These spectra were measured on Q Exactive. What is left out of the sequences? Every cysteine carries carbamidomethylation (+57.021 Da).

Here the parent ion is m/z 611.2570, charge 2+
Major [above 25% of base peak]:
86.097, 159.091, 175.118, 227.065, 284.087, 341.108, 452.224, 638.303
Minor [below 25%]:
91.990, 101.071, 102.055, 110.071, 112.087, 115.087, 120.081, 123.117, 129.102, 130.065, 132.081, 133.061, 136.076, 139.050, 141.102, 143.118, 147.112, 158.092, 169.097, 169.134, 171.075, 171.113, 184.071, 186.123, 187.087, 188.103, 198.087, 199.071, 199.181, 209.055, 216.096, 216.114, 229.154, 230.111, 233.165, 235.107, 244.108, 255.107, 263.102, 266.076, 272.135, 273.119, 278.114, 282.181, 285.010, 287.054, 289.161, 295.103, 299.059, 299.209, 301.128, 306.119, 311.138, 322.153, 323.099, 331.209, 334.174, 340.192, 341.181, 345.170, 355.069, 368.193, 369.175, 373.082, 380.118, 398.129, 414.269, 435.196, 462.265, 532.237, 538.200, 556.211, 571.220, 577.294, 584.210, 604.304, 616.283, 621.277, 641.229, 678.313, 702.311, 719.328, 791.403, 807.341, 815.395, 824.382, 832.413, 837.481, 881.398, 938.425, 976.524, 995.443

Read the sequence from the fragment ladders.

At charge 2+, a precursor m/z of 611.2570 gives a neutral mass of 1220.499 Da.

y ladder, starting at 19.018 for water plus a proton, read from the C-terminus:
y1 175.118: +156.100 = R
y2 289.161: +114.043 = N
y3 452.224: +163.063 = Y
y4 638.303: +186.079 = W
y5 824.382: +186.079 = W
y6 881.398: +57.016 = G
y7 938.425: +57.027 = G
y8 995.443: +57.018 = G
MH+ minus the last y ion: 226.06 = unidentified residues

b series, read from the N-terminus, beginning at a proton (1.007):
b? 227.065: +226.058 = unidentified residues
b? 284.087: +57.022 = G
b? 341.108: +57.021 = G
b? 398.129: +57.021 = G
b? 584.210: +186.081 = W

The steps fix <gap 226.058>GGGWWYNR, where a mass stands for residues that they leave open.

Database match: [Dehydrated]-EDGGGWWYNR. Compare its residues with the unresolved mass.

[Dehydrated]-ED accounts for the 226.058 gap (calc. 226.059).
The peptide's calculated mass is 1220.500 Da.

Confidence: 99%
Labelled peaks:
ion	m/z
y1	175.118
y2	289.161
y3	452.224
y4	638.303
y5	824.382
y6	881.398
y7	938.425
y8	995.443
b2	227.065
b3	284.087
b4	341.108
b5	398.129
b6	584.210
y1-17	158.092
y2-17	272.135
y3-17	435.196
y4-17	621.277
b2-18	209.055
b3-18	266.076
b4-18	323.099
b5-18	380.118
a2	199.071
a6	556.211
int GW-28	216.114
int GW	244.108
int YN	278.114
int GGW	301.128
imm E	102.055
imm R-17	112.087
imm Y	136.076
imm W	159.091